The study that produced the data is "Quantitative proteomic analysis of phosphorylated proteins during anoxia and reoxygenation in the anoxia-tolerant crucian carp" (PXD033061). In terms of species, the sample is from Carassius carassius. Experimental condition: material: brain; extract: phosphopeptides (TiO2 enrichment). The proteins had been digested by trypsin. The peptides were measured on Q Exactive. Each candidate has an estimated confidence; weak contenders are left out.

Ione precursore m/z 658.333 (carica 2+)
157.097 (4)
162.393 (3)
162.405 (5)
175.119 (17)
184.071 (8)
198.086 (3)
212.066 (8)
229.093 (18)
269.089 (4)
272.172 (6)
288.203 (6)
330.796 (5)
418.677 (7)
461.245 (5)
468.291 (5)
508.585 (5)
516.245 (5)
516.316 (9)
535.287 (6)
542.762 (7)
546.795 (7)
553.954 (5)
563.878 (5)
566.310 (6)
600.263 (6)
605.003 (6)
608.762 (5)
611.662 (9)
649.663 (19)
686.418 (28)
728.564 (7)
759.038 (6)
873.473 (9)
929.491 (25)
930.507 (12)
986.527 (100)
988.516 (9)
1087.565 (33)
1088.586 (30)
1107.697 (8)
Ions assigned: 175.119: y1, 212.066: b2-NH3, 229.093: b2, 288.203: y2, 516.316: y4, 535.287: y11-H2O^2, 686.418: y6, 986.527: y10, 1087.565: y11
Proposed sequence: NNTGGGEGIEVLR (99%)
Formula: C53H90N18O21
Monoisotopic mass: 1314.6528 Da
Backbone bonds with an ion: 6 of 12
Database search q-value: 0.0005
Precursor neutral mass: 1314.651 Da
Order not fixed by the main ion series: G4-E7, G8-I9, E10-V11